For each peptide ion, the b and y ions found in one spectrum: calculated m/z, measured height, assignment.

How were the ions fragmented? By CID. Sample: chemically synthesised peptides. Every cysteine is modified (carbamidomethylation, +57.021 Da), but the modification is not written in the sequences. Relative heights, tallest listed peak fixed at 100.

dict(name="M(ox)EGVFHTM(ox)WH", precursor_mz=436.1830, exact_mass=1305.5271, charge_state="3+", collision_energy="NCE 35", peak_list=[(965.39, 1, "b8"), (727.30, 1, "y5"), (717.30, 4, "b6"), (590.24, 16, "y4"), (580.25, 29, "y9^2"), (580.24, 29, "b5"), (576.24, 10, "b9^2"), (515.73, 100, "y8^2"), (489.19, 5, "y3"), (487.22, 10, "y7^2"), (483.20, 5, "b8^2"), (364.15, 21, "y5^2"), (359.15, 12, "b6^2"), (342.16, 3, "y2"), (334.11, 4, "b3"), (277.09, 13, "b2"), (245.10, 2, "y3^2"), (156.08, 16, "y1")])

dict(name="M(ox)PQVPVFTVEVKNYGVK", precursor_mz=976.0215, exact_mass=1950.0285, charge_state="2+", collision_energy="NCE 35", peak_list=[(1804.93, 1, "b16"), (1804.00, 1, "y16"), (1706.95, 1, "y15"), (1705.86, 1, "b15"), (1648.84, 1, "b14"), (1578.89, 8, "y14"), (1485.78, 1, "b13"), (1479.82, 100, "y13"), (1382.77, 1, "y12"), (1371.73, 1, "b12"), (1283.70, 8, "y11"), (1243.64, 3, "b11"), (1144.57, 2, "b10"), (1136.63, 7, "y10"), (1035.58, 4, "y9"), (1015.53, 2, "b9"), (936.51, 8, "y8"), (916.46, 2, "b8"), (902.97, 7, "b16^2"), (902.50, 7, "y16^2"), (853.98, 18, "y15^2"), (853.43, 1, "b15^2"), (824.92, 1, "b14^2"), (815.41, 3, "b7"), (807.47, 5, "y7"), (789.95, 9, "y14^2"), (743.39, 1, "b13^2"), (740.41, 15, "y13^2"), (708.40, 4, "y6"), (686.37, 1, "b12^2"), (668.34, 2, "b6"), (642.35, 1, "y11^2"), (580.31, 5, "y5"), (569.28, 1, "b5"), (568.82, 1, "y10^2"), (518.30, 1, "y9^2"), (472.22, 19, "b4"), (466.27, 2, "y4"), (373.15, 6, "b3"), (303.20, 1, "y3")])

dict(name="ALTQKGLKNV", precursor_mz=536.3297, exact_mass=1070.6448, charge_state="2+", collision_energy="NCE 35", peak_list=[(1000.61, 1, "y9"), (954.57, 1, "b9"), (887.53, 41, "y8"), (840.53, 61, "b8"), (786.48, 13, "y7"), (712.44, 46, "b7"), (658.42, 26, "y6"), (599.35, 5, "b6"), (542.33, 7, "b5"), (530.33, 1, "y5"), (500.81, 11, "y9^2"), (477.79, 75, "b9^2"), (473.31, 4, "y4"), (444.27, 100, "y8^2"), (420.77, 8, "b8^2"), (414.23, 7, "b4"), (393.75, 2, "y7^2"), (360.22, 20, "y3"), (329.72, 1, "y6^2"), (300.18, 1, "b6^2"), (286.18, 9, "b3"), (232.13, 27, "y2"), (185.13, 11, "b2")])

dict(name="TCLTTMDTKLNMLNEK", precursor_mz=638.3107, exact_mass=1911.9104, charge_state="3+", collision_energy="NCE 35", peak_list=[(1437.71, 1, "y12"), (1410.64, 1, "b12"), (1336.66, 1, "y11"), (1279.60, 1, "b11"), (1205.62, 1, "y10"), (1165.56, 1, "b10"), (1090.59, 1, "y9"), (1052.48, 1, "b9"), (989.54, 1, "y8"), (924.38, 1, "b8"), (906.44, 4, "y15^2"), (883.91, 1, "b15^2"), (861.45, 3, "y7"), (826.42, 100, "y14^2"), (823.33, 2, "b7"), (819.39, 1, "b14^2"), (769.88, 45, "y13^2"), (762.37, 1, "b13^2"), (748.37, 3, "y6"), (719.36, 13, "y12^2"), (708.31, 1, "b6"), (705.82, 1, "b12^2"), (668.83, 5, "y11^2"), (634.32, 1, "y5"), (603.31, 3, "y10^2"), (583.28, 1, "b10^2"), (577.27, 1, "b5"), (545.80, 15, "y9^2"), (503.28, 1, "y4"), (495.28, 1, "y8^2"), (476.22, 1, "b4"), (431.23, 1, "y7^2"), (390.20, 1, "y3"), (375.17, 3, "b3"), (374.69, 1, "y6^2"), (317.67, 1, "y5^2"), (276.16, 1, "y2"), (262.09, 7, "b2"), (252.14, 1, "y4^2"), (195.60, 1, "y3^2")])

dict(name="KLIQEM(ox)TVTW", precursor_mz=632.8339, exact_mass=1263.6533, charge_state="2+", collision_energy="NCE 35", peak_list=[(1136.57, 1, "y9"), (1060.57, 50, "b9"), (1023.48, 2, "y8"), (959.52, 100, "b8"), (910.40, 9, "y7"), (860.45, 4, "b7"), (782.34, 5, "y6"), (759.41, 5, "b6"), (653.30, 2, "y5"), (612.37, 4, "b5"), (530.79, 15, "b9^2"), (506.26, 3, "y4"), (483.33, 4, "b4"), (480.27, 2, "b8^2"), (405.21, 2, "y3"), (380.21, 1, "b6^2"), (355.27, 7, "b3"), (306.14, 61, "y2"), (242.19, 1, "b2"), (205.10, 15, "y1")])

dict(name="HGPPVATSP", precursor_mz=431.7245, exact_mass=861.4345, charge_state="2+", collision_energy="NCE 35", peak_list=[(747.38, 100, "b8"), (725.38, 1, "y8"), (668.36, 1, "y7"), (660.35, 23, "b7"), (571.31, 1, "y6"), (559.30, 11, "b6"), (488.26, 4, "b5"), (389.19, 1, "b4"), (375.19, 3, "y4"), (374.19, 32, "b8^2"), (330.68, 1, "b7^2"), (304.15, 6, "y3"), (292.14, 1, "b3"), (280.15, 1, "b6^2"), (203.10, 12, "y2"), (195.10, 1, "b4^2"), (195.09, 1, "b2")])

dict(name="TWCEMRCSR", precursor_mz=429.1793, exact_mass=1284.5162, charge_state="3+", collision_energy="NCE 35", peak_list=[(1024.38, 1, "b7"), (709.32, 1, "y5"), (592.74, 7, "y8^2"), (578.28, 1, "y4"), (577.21, 1, "b4"), (556.21, 1, "b8^2"), (512.69, 1, "b7^2"), (499.70, 100, "y7^2"), (448.16, 1, "b3"), (422.18, 1, "y3"), (419.69, 6, "y6^2"), (355.17, 7, "y5^2"), (288.13, 12, "b2"), (262.15, 1, "y2"), (175.12, 1, "y1")])

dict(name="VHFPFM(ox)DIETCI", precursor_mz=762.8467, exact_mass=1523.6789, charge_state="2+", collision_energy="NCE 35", peak_list=[(1425.62, 1, "y11"), (1393.59, 4, "b11"), (1288.56, 7, "y10"), (1233.56, 65, "b10"), (1141.49, 12, "y9"), (1132.51, 100, "b9"), (1044.44, 1, "y8"), (1003.47, 80, "b8"), (897.37, 9, "y7"), (890.39, 13, "b7"), (775.36, 15, "b6"), (750.33, 8, "y6"), (713.31, 2, "y11^2"), (697.30, 83, "b11^2"), (635.31, 9, "y5"), (628.32, 9, "b5"), (617.28, 37, "b10^2"), (566.76, 20, "b9^2"), (522.22, 15, "y4"), (502.24, 9, "b8^2"), (481.26, 1, "b4"), (393.18, 31, "y3"), (388.18, 1, "b6^2"), (384.20, 11, "b3"), (292.13, 31, "y2"), (237.13, 3, "b2")])

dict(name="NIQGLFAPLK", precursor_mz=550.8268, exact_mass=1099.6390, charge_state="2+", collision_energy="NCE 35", peak_list=[(986.60, 1, "y9"), (954.54, 5, "b9"), (873.52, 100, "y8"), (841.46, 1, "b8"), (745.46, 63, "y7"), (744.40, 17, "b7"), (688.44, 7, "y6"), (673.37, 16, "b6"), (575.36, 30, "y5"), (526.30, 13, "b5"), (493.81, 10, "y9^2"), (437.26, 20, "y8^2"), (428.29, 41, "y4"), (413.21, 4, "b4"), (373.23, 1, "y7^2"), (357.25, 37, "y3"), (356.19, 17, "b3"), (344.72, 1, "y6^2"), (288.18, 1, "y5^2"), (260.20, 1, "y2"), (228.13, 23, "b2")])

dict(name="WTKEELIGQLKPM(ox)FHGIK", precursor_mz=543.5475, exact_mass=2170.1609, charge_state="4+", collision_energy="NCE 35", peak_list=[(1214.67, 1, "y10"), (1198.65, 1, "b10"), (1086.61, 1, "y9"), (1085.56, 1, "b9"), (1013.03, 1, "b17^2"), (973.53, 1, "y8"), (957.50, 1, "b8"), (956.49, 1, "b16^2"), (927.98, 1, "b15^2"), (900.48, 3, "b7"), (859.45, 1, "b14^2"), (845.43, 4, "y7"), (813.96, 1, "y14^2"), (787.40, 17, "b6"), (749.43, 2, "y13^2"), (748.38, 1, "y6"), (712.40, 1, "b12^2"), (692.89, 18, "y12^2"), (675.69, 5, "b17^3"), (674.31, 2, "b5"), (663.87, 1, "b11^2"), (662.37, 6, "y17^3"), (636.35, 100, "y11^2"), (628.69, 8, "y16^3"), (618.99, 2, "b15^3"), (607.84, 11, "y10^2"), (601.35, 2, "y5"), (599.83, 3, "b10^2"), (585.99, 1, "y15^3"), (573.30, 1, "b14^3"), (543.81, 1, "y9^2"), (543.28, 1, "b9^2"), (524.28, 11, "b13^3"), (499.96, 2, "y13^3"), (487.27, 5, "y8^2"), (479.26, 3, "b8^2"), (475.27, 1, "b12^3"), (462.26, 17, "y12^3"), (454.28, 1, "y4"), (450.74, 8, "b7^2"), (442.92, 1, "b11^3"), (424.57, 16, "y11^3"), (423.22, 2, "y7^2"), (416.23, 1, "b3"), (405.56, 2, "y10^3"), (394.20, 4, "b6^2"), (374.69, 1, "y6^2"), (362.88, 1, "y9^3"), (337.66, 1, "b5^2"), (325.18, 1, "y8^3"), (317.22, 1, "y3"), (301.18, 1, "y5^2"), (288.13, 1, "b2"), (282.48, 1, "y7^3"), (273.14, 1, "b4^2"), (260.20, 1, "y2"), (250.13, 1, "y6^3"), (208.62, 1, "b3^2"), (201.12, 1, "y5^3"), (159.11, 1, "y3^2")])